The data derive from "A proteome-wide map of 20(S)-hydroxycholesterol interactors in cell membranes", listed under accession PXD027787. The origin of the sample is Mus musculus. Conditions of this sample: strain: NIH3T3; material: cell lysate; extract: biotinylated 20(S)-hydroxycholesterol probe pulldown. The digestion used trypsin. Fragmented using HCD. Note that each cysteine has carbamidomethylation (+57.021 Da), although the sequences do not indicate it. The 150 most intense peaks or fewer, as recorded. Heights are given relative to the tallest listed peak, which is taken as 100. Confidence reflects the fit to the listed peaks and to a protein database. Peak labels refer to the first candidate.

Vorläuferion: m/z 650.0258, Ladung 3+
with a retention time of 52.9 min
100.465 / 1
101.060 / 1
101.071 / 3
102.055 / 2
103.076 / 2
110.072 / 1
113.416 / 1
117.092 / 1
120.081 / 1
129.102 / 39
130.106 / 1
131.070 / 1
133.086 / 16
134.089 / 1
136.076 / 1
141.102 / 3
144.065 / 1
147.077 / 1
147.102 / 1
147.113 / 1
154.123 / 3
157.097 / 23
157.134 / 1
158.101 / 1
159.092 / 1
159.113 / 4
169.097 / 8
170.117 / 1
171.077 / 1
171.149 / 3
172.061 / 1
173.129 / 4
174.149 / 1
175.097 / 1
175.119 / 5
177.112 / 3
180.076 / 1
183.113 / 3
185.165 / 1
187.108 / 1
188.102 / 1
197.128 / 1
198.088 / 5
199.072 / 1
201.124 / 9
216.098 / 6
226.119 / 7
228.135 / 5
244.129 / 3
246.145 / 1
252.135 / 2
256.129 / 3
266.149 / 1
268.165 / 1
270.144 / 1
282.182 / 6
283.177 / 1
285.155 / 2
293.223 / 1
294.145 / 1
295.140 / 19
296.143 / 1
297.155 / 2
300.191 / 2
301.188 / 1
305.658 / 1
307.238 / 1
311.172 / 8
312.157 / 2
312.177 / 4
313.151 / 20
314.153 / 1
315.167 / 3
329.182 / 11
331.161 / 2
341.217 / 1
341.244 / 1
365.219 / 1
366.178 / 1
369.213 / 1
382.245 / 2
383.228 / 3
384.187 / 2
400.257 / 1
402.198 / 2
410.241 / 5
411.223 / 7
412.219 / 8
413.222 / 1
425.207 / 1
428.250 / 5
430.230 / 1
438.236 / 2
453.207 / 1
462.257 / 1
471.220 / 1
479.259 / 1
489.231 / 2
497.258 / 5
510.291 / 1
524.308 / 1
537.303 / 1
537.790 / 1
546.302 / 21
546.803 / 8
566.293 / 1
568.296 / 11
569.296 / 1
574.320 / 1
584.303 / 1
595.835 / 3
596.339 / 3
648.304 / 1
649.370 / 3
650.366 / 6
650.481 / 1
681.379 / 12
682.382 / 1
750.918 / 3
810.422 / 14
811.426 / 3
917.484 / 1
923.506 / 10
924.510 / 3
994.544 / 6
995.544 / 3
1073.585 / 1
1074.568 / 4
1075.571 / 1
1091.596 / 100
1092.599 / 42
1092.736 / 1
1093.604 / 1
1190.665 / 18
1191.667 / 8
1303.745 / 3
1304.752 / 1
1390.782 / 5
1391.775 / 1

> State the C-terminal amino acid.
Arginine (R).

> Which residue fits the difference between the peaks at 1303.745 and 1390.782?
The two peaks differ by 87.037; this matches serine (S), residue mass 87.032.

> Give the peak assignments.
175.119	y1 +R
497.258	y4 +NAH
568.296	y5 +A
681.379	y6 +I
810.422	y7 +E
923.506	y8 +L
462.257	y8(2+)
994.544	y9 +A
1091.596	y10 +P
546.302	y10(2+)
1190.665	y11 +V
595.835	y11(2+)
1303.745	y12 +I
1390.782	y13 +S
157.097	b1 +(carb)-I
244.129	b2 +S
331.161	b3 +S
430.230	b4 +V
1073.585	y10-H2O
1074.568	y10-NH3
537.790	y10-NH3(2+)
750.918	y14-H2O(2+)
226.119	b2-H2O
313.151	b3-H2O
412.219	b4-H2O
129.102	a1
141.102	internal PA-CO
159.113	internal SV-CO
169.097	internal PA
173.129	internal SI-CO
183.113	internal SI-H2O
187.108	internal SV
188.102	internal QS-CO
197.128	internal VP
198.088	internal QS-H2O
201.124	internal SI
216.098	internal QS
228.135	internal VQ
268.165	internal VPA
282.182	internal PAL
297.155	internal SVQ-H2O
300.191	internal SIV
311.172	internal QSI-H2O
315.167	internal SVQ
329.182	internal QSI
402.198	internal SSVQ
411.223	internal PALE
428.250	internal VQSI
524.308	internal PALEI
101.071	immonium Q
102.055	immonium E
110.072	immonium H
130.106	a1 M+1
158.101	b1 M+1
312.177	internal QSI-H2O M+1
314.153	b3-H2O M+1
413.222	b4-H2O M+1
546.803	y10(2+) M+1
569.296	y5 M+1
596.339	y11(2+) M+1
682.382	y6 M+1
811.426	y7 M+1
924.510	y8 M+1
995.544	y9 M+1
1075.571	y10-NH3 M+1
1092.599	y10 M+1
1093.604	y10 M+2
1191.667	y11 M+1
1304.752	y12 M+1
1391.775	y13 M+1

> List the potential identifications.
#1 (carb)-ISSVQSIVPALEIANAHR (0.90)